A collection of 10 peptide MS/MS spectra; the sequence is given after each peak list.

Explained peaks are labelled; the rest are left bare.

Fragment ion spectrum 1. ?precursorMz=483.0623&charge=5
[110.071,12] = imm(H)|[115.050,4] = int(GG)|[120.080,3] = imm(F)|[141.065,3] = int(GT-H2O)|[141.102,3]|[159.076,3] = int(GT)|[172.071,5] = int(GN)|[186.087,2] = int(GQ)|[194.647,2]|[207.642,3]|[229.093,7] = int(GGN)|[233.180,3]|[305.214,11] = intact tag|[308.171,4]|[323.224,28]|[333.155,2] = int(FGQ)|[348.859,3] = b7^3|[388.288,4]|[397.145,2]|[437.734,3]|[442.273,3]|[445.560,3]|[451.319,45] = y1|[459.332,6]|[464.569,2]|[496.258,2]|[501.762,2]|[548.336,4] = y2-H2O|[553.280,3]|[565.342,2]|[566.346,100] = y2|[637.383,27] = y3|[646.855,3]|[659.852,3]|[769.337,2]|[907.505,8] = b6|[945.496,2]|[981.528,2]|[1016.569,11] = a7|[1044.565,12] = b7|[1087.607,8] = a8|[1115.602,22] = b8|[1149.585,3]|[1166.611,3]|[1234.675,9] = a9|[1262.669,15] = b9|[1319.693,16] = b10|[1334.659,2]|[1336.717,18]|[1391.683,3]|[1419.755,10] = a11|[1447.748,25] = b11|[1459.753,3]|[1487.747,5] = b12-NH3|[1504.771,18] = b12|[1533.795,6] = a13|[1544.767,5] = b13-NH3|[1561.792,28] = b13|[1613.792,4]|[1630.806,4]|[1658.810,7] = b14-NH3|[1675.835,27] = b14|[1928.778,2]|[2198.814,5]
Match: (+304.21)-LGHGTHHAFGQGGNVADK(+304.21)
Estimated probability: 99%
Calculated mass: 2410.2751 Da; Explained intensity: 77%; Cleavages seen: 12 of 17

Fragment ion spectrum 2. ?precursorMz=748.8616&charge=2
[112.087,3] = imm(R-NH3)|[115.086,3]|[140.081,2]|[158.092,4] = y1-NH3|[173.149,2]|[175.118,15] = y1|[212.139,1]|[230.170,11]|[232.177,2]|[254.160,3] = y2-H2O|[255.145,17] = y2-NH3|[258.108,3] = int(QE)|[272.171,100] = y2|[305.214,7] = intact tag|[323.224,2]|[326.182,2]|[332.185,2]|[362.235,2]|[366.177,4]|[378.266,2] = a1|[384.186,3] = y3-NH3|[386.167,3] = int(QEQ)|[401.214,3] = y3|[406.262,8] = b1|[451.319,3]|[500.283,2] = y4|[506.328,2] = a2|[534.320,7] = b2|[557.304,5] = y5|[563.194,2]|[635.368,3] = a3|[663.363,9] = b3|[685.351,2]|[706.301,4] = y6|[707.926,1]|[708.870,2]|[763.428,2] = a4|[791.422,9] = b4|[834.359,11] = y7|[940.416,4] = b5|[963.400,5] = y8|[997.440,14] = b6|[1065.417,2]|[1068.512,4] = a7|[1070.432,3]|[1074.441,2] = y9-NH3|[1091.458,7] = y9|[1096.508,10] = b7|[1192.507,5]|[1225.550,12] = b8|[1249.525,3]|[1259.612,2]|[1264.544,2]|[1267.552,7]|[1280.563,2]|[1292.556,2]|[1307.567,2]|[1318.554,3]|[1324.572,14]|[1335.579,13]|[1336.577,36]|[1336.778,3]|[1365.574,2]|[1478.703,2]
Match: [+304.2071]-TQEQC[+45.9877]GVEPR
Estimated probability: 90%

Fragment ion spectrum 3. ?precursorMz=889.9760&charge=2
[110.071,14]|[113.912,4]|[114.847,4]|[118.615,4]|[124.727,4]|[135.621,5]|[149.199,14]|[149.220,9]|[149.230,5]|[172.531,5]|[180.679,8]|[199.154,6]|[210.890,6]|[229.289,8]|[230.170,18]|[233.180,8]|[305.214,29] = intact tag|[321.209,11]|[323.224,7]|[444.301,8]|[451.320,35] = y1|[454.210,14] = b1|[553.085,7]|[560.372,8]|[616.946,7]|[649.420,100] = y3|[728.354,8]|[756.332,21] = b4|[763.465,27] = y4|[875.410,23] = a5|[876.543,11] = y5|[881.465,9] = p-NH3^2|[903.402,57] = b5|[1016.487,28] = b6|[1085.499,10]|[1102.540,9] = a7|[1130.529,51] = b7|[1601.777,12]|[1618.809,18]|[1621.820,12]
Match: [+304.2071]-C[+45.9877]TSNFLNPTK[+304.2071]
Estimated probability: 90%

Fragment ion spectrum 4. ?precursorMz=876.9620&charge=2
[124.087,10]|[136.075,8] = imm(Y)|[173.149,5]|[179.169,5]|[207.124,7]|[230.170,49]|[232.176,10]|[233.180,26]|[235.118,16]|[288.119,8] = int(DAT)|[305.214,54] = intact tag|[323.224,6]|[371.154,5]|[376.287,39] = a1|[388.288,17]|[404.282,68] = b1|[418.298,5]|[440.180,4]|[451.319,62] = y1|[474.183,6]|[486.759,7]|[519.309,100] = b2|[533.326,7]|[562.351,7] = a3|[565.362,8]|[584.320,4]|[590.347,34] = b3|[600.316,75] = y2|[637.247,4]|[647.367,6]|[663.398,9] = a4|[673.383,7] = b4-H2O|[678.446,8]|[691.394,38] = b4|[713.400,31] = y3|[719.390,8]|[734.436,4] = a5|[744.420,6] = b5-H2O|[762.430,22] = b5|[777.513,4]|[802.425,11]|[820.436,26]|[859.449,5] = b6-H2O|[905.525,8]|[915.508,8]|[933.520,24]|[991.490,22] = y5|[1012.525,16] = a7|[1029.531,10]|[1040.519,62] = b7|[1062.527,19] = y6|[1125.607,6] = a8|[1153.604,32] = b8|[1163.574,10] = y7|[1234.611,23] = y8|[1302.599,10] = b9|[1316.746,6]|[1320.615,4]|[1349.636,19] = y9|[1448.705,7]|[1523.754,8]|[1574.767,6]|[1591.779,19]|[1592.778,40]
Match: [+304.2071]-VDATADYIC[+45.9877]K[+304.2071]
Estimated probability: 90%

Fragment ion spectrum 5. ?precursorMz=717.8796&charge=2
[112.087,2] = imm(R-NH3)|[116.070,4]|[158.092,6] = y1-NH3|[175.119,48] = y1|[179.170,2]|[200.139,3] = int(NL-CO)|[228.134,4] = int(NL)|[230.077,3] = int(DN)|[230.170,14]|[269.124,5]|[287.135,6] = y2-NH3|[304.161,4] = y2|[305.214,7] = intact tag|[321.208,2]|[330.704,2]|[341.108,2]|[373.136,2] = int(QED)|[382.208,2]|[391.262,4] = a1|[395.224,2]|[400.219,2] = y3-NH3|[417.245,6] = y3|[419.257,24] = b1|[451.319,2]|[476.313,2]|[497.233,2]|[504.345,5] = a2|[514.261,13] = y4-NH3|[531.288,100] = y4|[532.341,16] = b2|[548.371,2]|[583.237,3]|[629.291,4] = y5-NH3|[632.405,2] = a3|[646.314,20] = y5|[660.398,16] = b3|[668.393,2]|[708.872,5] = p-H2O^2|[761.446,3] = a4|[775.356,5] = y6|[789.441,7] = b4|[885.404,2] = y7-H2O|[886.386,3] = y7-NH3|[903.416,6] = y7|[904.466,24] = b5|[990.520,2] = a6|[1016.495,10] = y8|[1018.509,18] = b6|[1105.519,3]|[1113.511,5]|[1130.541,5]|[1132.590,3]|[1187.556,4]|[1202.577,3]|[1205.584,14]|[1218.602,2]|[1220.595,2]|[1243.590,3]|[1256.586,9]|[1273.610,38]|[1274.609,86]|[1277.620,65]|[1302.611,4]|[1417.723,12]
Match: (+304.21)-NLQEDNLER
Estimated probability: 99%
Calculated mass: 1433.7435 Da; Explained intensity: 56%; Cleavages seen: 8 of 8

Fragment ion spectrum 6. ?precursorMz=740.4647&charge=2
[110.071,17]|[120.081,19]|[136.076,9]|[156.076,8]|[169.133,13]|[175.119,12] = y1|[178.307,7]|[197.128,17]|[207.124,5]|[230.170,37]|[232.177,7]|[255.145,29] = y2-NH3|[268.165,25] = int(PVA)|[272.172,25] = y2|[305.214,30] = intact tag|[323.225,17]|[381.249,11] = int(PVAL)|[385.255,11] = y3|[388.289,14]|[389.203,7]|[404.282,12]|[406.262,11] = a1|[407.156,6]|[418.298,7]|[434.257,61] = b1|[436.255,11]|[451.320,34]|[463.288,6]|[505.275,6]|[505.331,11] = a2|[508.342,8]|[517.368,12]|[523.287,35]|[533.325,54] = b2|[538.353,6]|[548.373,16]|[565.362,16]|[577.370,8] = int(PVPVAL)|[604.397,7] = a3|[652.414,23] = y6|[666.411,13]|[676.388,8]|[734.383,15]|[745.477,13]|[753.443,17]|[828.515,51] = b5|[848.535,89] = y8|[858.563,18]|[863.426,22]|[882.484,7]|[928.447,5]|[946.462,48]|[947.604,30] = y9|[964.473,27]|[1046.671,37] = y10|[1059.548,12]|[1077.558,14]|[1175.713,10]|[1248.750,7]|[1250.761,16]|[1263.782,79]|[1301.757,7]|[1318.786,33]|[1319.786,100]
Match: (+304.21)-EVVPVPVALPR
Estimated probability: 99%
Calculated mass: 1478.9145 Da; Explained intensity: 39%; Cleavages seen: 7 of 10

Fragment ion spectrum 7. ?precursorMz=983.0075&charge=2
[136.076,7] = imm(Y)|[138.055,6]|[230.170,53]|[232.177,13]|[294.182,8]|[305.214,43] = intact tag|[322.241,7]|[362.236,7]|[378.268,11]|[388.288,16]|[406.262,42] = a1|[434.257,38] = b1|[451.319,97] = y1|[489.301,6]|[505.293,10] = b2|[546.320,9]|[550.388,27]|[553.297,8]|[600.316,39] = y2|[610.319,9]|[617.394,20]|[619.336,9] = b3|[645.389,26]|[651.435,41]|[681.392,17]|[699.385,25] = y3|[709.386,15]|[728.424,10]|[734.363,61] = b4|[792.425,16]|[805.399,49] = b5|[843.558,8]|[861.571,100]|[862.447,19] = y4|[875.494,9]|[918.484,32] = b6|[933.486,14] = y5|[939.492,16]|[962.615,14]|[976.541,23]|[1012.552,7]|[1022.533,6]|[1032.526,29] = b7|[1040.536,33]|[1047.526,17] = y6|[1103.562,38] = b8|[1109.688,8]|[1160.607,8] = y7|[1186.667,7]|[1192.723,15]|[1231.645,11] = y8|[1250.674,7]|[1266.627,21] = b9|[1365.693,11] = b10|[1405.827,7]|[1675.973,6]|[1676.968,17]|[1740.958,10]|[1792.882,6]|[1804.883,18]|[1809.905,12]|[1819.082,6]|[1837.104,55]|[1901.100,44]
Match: [+304.2071]-EANDALNAYVC[+45.9877]K[+304.2071]
Estimated probability: 90%

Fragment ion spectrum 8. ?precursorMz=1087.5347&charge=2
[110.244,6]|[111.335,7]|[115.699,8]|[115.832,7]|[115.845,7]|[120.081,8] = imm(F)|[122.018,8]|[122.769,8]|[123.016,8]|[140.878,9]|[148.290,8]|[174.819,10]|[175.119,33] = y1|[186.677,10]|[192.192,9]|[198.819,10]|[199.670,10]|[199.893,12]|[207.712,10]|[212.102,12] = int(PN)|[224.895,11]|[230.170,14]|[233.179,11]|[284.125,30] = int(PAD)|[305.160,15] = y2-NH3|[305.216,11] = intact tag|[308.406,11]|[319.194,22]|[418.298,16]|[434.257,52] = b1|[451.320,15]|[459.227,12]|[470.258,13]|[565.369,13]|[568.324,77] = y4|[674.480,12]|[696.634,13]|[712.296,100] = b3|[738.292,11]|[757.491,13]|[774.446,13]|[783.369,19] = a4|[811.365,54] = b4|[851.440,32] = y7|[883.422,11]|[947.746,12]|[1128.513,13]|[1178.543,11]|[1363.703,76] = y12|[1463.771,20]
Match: [+304.2071]-EC[+45.9877]EVPNSLTPADVFFR
Estimated probability: 90%

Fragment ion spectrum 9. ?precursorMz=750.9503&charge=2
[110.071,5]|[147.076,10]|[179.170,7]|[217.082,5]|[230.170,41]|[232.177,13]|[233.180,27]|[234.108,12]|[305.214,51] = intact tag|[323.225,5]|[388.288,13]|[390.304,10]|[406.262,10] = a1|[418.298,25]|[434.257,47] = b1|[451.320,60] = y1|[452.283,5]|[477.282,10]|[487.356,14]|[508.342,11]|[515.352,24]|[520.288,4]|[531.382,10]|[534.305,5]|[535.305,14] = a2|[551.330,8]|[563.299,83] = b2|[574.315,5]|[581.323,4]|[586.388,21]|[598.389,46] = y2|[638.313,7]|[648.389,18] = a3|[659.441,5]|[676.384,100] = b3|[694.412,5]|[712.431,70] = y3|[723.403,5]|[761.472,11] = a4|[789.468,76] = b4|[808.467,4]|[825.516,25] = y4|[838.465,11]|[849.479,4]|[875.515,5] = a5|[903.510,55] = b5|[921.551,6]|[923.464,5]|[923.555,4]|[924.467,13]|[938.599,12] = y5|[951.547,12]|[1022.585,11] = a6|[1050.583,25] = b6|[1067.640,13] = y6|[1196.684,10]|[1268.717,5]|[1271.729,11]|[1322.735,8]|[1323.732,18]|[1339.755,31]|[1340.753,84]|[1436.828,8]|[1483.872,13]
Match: (+304.21)-EELINFK(+304.21)
Estimated probability: 99%
Calculated mass: 1499.8845 Da; Explained intensity: 57%; Cleavages seen: 6 of 6

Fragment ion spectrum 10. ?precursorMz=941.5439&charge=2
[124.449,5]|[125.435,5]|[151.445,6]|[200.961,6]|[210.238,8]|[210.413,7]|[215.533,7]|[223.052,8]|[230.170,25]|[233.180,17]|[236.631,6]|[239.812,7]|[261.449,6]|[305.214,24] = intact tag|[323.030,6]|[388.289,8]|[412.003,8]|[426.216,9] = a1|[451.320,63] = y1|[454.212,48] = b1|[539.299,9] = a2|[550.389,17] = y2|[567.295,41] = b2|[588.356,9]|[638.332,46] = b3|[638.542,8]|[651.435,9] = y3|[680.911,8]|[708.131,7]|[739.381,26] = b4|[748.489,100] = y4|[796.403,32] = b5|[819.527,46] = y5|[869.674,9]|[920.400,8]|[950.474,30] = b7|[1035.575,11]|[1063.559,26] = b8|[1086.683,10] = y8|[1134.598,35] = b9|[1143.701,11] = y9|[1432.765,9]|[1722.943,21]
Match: [+304.2071]-C[+45.9877]LATGPGIAPTVK[+304.2071]
Estimated probability: 90%

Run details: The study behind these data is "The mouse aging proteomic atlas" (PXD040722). The sample is from Mus musculus. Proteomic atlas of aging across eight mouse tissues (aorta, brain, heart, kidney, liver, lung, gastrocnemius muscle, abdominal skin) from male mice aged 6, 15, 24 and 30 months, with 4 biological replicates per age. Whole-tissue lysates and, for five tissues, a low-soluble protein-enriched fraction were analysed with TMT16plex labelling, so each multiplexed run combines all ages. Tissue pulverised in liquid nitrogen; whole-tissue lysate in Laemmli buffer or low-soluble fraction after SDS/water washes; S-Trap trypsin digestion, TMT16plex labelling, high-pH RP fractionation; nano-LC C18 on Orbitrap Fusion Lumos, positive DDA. Cleavage enzyme: trypsin. Recorded on Orbitrap Fusion Lumos.